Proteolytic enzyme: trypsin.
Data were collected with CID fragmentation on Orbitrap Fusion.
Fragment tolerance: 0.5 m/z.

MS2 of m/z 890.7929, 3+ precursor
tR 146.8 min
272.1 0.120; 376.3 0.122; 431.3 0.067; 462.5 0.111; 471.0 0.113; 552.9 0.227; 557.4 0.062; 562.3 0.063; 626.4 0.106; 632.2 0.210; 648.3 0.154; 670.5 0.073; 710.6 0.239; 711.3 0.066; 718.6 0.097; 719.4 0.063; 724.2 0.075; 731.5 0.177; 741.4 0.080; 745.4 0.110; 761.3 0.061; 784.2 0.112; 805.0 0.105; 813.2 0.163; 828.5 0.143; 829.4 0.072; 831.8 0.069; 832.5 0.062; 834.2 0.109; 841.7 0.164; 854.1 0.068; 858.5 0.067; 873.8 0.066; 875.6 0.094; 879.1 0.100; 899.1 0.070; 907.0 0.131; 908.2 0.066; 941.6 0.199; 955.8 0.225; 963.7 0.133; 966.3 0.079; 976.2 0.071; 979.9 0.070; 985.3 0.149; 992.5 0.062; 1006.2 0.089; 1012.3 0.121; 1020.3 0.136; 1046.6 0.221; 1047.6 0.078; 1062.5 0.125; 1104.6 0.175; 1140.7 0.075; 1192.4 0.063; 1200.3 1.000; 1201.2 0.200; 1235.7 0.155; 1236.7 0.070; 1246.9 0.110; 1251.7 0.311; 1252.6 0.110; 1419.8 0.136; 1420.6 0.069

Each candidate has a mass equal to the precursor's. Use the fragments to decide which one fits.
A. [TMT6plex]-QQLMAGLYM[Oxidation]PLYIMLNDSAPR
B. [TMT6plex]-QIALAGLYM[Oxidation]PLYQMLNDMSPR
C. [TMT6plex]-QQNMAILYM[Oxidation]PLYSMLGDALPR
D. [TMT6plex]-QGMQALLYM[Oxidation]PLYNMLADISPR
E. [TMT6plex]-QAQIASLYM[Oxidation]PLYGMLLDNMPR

Pick E, [TMT6plex]-QAQIASLYM[Oxidation]PLYGMLLDNMPR.

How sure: 98%
Matched peaks:
* 272.1 = y2
* 552.9 = b8²⁺
* 557.4 = b3
* 626.4 = b9²⁺
* 632.2 = y5
* 670.5 = b4
* 710.6 = y12²⁺
* 731.5 = b11²⁺
* 741.4 = b5
* 745.4 = y6
* 784.2 = y13²⁺
* 813.2 = b12²⁺
* 828.5 = b6
* 829.4 = b6 13C
* 832.5 = b13-H2O²⁺
* 841.7 = b13²⁺
* 858.5 = y7
* 907.0 = b14²⁺
* 941.6 = b7
* 963.7 = b15²⁺
* 1020.3 = b16²⁺
* 1046.6 = y9
* 1047.6 = y9 13C
* 1104.6 = b8
* 1200.3 = b19²⁺
* 1251.7 = b9
* 1252.6 = b9 13C
* 1419.8 = y12
* 1420.6 = y12 13C